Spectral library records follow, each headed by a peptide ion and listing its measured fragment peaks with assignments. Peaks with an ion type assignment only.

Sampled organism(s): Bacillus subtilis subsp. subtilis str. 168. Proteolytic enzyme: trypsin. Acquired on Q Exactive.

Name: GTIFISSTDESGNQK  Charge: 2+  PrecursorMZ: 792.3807
120.081,0.279 "imm. F"
129.103,0.168 "y1-H2O"
141.066,0.052 "b2-H2O"
233.165,0.368 "int IF-CO"
254.150,0.897 "b3-H2O"
257.163,0.065 "y2-H2O"
261.160,0.250 "int IF"
272.161,0.466 "b3"
391.232,0.198 "a4"
401.218,0.159 "b4-H2O"
419.227,0.229 "b4"
446.235,0.151 "y4"
533.271,0.161 "y5"
662.315,0.057 "y6"
777.324,0.056 "y7"
878.390,0.083 "y8"
965.420,0.215 "y9"
1052.451,1.000 "y10"
1165.536,0.249 "y11"
1312.597,0.165 "y12"
Confidence: 0.99

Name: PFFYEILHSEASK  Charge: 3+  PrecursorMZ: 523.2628
110.072,0.326 "imm. H"
120.081,1.000 "imm. F"
129.102,0.254 "y1-H2O"
130.086,0.164 "y1-NH3"
136.076,0.417 "imm. Y"
147.113,0.179 "y1"
216.134,0.036 "y2-H2O"
217.082,0.035 "int SE"
217.134,0.840 "a2"
225.099,0.063 "int HS"
234.145,0.136 "y2"
245.128,0.350 "b2"
251.149,0.052 "int LH"
265.119,0.099 "int YE-CO"
267.149,0.331 "int FF-CO"
283.144,0.394 "int FY-CO"
293.113,0.209 "int YE"
295.144,0.173 "int FF"
305.181,0.103 "y3"
311.140,0.218 "int FY"
392.197,0.103 "b3"
406.196,0.051 "int YEI"
425.176,0.052 "int HSEA"
434.223,0.049 "y4"
440.182,0.156 "int FYE"
521.257,0.282 "y5"
555.263,0.036 "b4"
640.303,0.047 "y6-H2O"
658.316,0.324 "y6"
684.298,0.074 "b5"
771.400,0.242 "y7"
884.483,0.146 "y8"
1013.527,0.168 "y9"
1176.586,0.118 "y10"
Confidence: 0.99